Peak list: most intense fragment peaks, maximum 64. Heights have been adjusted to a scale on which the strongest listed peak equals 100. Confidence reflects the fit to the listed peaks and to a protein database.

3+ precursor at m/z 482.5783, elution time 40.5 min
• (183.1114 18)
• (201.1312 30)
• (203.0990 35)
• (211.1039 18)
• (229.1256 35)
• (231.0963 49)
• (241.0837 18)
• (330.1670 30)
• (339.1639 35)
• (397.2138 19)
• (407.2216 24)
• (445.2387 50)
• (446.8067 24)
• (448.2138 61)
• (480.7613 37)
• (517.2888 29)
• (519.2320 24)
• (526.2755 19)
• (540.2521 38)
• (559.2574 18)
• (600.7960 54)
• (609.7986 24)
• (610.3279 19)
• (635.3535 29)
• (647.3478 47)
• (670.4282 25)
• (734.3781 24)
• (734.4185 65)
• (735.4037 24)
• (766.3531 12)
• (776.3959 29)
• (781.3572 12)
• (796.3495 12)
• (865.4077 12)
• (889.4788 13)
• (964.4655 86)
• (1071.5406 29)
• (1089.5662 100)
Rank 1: EVQEALEKASEGR
Certainty: 99%
Modified residues: none
Molecular formula: C59H100N18O24
Share of listed intensity explained: 39%
Protein match: Multidrug resistance protein 2 (D915_007347, A0A4E0RJS6)
Position in protein: 533-545
Precursor neutral mass: 1444.713 Da
Assigned peaks: 448.2138 y4+ | 647.3478 y6+ | 776.3959 y7+ | 889.4788 y8+ | 445.2387 y8++ | 480.7613 y9++ | 1089.5662 y10+ | 1071.5406 y10-H2O+ | 600.7960 y11-NH3++ | 211.1039 b2-H2O+ | 339.1639 b3-H2O+

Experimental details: Species of origin: Fasciola hepatica. Extracellular vesicles from 5 h adult worm excretory-secretory culture, concentrated by gravity flow dialysis (1000 kDa) and 0.2 µm filtered; in-solution trypsin digestion, C18 stage tip, nanoLC-ESI-MS/MS on Orbitrap Fusion, Mascot/Scaffold search. Sample details: material: extracellular vesicles from excretory-secretory products; time: adult stage, 5 h culture; extract: gravity flow dialysis isolation. Proteins were proteolysed with trypsin.